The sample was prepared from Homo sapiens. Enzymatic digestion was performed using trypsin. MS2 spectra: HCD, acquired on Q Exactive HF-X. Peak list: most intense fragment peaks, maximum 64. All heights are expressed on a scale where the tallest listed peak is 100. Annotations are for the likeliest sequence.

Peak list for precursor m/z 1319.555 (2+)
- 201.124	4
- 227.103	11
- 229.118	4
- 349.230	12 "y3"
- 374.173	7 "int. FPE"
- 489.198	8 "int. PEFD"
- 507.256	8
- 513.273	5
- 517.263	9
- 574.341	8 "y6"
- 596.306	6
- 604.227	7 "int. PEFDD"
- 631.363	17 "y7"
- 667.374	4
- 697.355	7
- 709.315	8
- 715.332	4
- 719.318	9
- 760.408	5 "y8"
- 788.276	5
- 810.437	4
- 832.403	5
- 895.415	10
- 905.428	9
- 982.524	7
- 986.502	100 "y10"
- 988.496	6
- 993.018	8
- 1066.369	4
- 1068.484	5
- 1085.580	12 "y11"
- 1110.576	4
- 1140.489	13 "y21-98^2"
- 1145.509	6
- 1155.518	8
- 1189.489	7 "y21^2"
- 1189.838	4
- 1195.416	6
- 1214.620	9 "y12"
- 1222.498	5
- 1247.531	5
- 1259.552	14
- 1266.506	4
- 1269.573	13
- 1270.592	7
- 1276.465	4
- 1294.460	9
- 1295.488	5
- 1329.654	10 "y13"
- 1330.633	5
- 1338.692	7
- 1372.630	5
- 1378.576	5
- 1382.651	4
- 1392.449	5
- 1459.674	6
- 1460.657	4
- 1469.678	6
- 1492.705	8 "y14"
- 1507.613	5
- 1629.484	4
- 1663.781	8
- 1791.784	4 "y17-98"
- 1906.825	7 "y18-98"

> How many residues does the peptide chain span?
It contains 23 residues.

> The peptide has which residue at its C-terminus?
Arginine, written R.

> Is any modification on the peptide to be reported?
Yes, the following: phosphorylation on S8 and a heavy SILAC label on R23.

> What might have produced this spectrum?
#1 LFPEFDDS(ph)DYDEVPEEGPGAPAR(+6) (confidence 99%)

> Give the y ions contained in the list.
y3, y6, y7, y8, y10, y11, y12, y13, y14 and y21.

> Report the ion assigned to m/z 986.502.
The ion y10 accounts for m/z 986.502: the last 10 residues (PEEGPGAPAR), charge 1+.